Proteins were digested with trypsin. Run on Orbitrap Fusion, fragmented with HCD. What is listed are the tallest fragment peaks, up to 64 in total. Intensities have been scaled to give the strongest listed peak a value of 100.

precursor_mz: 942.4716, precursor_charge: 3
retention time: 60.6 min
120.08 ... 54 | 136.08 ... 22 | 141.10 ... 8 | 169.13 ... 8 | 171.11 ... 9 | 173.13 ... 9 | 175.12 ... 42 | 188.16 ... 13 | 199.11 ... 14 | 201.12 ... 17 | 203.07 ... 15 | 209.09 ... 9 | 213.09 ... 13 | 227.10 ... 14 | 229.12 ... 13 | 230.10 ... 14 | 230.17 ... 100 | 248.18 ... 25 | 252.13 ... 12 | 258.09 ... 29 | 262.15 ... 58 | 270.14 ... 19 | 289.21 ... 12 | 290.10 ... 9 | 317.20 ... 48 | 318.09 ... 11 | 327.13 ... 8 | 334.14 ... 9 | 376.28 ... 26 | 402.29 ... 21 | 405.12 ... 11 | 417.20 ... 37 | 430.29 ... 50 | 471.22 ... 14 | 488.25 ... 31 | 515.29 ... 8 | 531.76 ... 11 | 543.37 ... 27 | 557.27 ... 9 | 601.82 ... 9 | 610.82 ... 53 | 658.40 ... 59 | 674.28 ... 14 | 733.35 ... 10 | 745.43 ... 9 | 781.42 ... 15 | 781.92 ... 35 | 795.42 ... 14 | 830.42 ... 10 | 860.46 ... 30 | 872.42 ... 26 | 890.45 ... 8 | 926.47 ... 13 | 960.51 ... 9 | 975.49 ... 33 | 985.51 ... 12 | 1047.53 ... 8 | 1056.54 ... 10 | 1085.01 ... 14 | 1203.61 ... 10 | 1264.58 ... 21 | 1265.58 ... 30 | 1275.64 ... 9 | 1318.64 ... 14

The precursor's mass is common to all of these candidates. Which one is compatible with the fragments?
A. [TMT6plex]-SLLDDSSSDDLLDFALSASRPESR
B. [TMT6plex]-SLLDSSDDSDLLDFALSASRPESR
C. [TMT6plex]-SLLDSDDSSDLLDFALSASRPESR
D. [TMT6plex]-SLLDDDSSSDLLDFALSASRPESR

It's C: [TMT6plex]-SLLDSDDSSDLLDFALSASRPESR. Matched ions (b and y): 11 for A, 11 for B, 13 for C and 11 for D.

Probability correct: 99%
Labelled peaks: 230.17 = tag ion | 658.40 = b4+ | 262.15 = y2+ | 120.08 = Imm-F | 610.82 = y11++ | 430.29 = b2+ | 317.20 = b1+ | 175.12 = y1+ | 975.49 = b7+ | 488.25 = y4+ | 860.46 = b6+ | 1265.58 = b10+ iso1 | 543.37 = b3+ | 872.42 = y8-NH3+ | 402.29 = a2+ | 1264.58 = b10+ | 201.12 = internal LS | 203.07 = internal DS | 781.42 = y14++ | 199.11 = internal PE-CO | 471.22 = y4-NH3+ | 1318.64 = y12-NH3+ | 227.10 = internal PE | 229.12 = internal LD | 289.21 = a1+ | 985.51 = y9-NH3+ | 318.09 = internal DSD | 405.12 = internal SDDS | 1203.61 = y11-NH3+ | 1056.54 = y10-NH3+ | 830.42 = y15-NH3++ | 334.14 = internal DFA | 601.82 = y11-H2O++ | 173.13 = internal LS-CO | 209.09 = internal PE-H2O | 745.43 = b5+ | 290.10 = internal DSS